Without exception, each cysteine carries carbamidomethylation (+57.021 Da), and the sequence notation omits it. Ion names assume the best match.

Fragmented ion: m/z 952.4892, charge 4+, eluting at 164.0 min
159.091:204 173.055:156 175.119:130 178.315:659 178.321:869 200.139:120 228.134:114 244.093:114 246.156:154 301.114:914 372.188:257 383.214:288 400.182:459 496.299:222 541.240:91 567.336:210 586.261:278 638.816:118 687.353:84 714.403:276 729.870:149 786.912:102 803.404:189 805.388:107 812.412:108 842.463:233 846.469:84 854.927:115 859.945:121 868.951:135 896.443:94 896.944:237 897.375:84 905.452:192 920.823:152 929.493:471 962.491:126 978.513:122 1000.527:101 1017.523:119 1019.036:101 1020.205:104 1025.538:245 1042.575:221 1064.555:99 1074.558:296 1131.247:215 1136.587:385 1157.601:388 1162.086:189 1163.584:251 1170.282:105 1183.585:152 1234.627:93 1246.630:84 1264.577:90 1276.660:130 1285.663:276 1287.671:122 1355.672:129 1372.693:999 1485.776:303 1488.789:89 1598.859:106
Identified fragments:
m/z 175.12: y1
m/z 246.16: y2
m/z 383.21: y3
m/z 496.30: y4
m/z 567.34: y5
m/z 714.40: y6
m/z 842.46: y7
m/z 929.49: y8
m/z 1042.58: y9
m/z 1157.60: y10
m/z 1285.66: y11
m/z 1372.69: y12
m/z 1485.78: y13
m/z 1598.86: y14
m/z 1025.54: y28+++
m/z 1074.56: y29+++
m/z 1136.59: y30+++
m/z 173.06: b2
m/z 301.11: b3
m/z 400.18: b4
m/z 586.26: b5
m/z 812.41: b22+++
m/z 1355.67: y12-NH3
m/z 372.19: a4
m/z 200.14: int(QV-CO)
m/z 228.13: int(QV)
m/z 244.09: int(DQ)
m/z 159.09: imm(W)
Rank 1: GDQVWFSEVSPRPHDTGLVTLISQDLSQFALHAR - confident
Theoretical neutral mass: 3805.9176 Da; Error: +2.6 ppm; Intensity explained: 58%; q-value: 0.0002; Order taken from the database: G1-D2, S7-T20

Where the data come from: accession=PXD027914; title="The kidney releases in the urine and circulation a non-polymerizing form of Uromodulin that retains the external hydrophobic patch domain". The sample: organism: Homo sapiens; method: Orbitrap Fusion Lumos, trypsin digest, EThcD. Proteolysis was carried out with trypsin. Tandem mass spectra were obtained by HCD.